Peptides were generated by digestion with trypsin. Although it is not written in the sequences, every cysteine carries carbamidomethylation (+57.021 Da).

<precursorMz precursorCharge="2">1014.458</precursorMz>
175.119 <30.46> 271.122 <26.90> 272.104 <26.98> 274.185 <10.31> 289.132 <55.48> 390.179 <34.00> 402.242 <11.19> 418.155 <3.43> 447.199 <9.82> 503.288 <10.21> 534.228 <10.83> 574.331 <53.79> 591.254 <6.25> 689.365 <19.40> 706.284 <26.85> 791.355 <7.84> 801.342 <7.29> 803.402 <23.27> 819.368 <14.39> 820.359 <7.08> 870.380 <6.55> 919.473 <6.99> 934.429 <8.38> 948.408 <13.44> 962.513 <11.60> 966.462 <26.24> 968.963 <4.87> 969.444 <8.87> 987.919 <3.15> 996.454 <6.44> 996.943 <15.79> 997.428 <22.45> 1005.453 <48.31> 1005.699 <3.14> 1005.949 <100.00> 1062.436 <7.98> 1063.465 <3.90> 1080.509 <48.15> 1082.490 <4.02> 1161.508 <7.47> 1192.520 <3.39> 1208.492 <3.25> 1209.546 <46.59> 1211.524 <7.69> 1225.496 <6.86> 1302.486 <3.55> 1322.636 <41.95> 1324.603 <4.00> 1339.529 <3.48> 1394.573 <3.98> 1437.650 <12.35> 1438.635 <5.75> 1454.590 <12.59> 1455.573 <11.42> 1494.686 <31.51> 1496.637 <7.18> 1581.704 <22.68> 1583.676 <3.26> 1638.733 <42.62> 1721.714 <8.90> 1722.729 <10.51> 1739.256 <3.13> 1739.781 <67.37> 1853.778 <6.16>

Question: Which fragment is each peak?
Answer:
175.119,y1 +R
274.185,y2 +V
402.242,y3 +Q
503.288,y4 +T
574.331,y5 +A
689.365,y6 +D
803.402,y7 +N
966.462,y8 +Y
1080.509,y9 +N
1209.546,y10 +E
1322.636,y11 +I
1437.650,y12 +D
1494.686,y13 +G
1581.704,y14 +S
791.355,y14 2+
1638.733,y15 +G
1739.781,y16 +T
870.380,y16 2+
934.429,y17 2+ +K
289.132,b2 +CK
390.179,b3 +T
447.199,b4 +G
534.228,b5 +S
591.254,b6 +G
706.284,b7 +D
819.368,b8 +I
948.408,b9 +E
1062.436,b10 +N
1225.496,b11 +Y
1454.590,b13 +ND
1853.778,b17
1063.465,y9-NH3
1192.520,y10-NH3
1722.729,y16-NH3
271.122,b2-H2O
272.104,b2-NH3
801.342,b8-H2O
1208.492,b11-NH3
1005.453,precursor-H2O 2+
1005.949,precursor-NH3 2+

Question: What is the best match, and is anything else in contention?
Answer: CKTGSGDIENYNDATQVR (prob. 99%)

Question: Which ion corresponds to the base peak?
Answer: That's precursor-NH3 2+ at m/z 1005.949, in other words the whole peptide after loss of ammonia.

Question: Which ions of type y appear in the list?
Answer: y1, y2, y3, y4, y5, y6, y7, y8, y9, y10, y11, y12, y13, y14, y15, y16 and y17.

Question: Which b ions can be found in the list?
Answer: b2, b3, b4, b5, b6, b7, b8, b9, b10, b11, b13 and b17.

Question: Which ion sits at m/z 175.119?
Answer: m/z 175.119 is identified as y1, representing the last residue (R), charge 1+.